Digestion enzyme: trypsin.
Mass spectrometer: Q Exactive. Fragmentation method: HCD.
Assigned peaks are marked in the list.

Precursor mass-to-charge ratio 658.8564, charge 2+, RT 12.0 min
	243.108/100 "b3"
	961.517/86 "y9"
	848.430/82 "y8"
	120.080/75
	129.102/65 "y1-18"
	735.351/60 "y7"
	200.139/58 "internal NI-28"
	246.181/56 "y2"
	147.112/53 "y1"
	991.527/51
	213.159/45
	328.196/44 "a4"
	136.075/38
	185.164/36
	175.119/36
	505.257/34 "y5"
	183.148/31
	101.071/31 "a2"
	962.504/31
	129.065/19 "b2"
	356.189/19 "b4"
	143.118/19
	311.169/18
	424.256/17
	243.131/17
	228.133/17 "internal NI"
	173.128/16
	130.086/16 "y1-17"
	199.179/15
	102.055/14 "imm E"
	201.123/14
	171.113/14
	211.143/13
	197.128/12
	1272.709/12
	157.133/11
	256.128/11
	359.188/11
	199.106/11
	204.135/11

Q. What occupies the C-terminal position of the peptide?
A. Lysine (K)

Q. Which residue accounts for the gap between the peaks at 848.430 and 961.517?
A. Here the gap is 113.087, a match for leucine or isoleucine (L/I) with its residue mass of 113.084.

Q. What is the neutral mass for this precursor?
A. 1315.698 Da, calculated as (m/z − 1.00728) × 2.

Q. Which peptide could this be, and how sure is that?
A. GANILLTESGDVK [99%]

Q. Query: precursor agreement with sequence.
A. m/z (calc) = 658.8564; error = -0.1 ppm.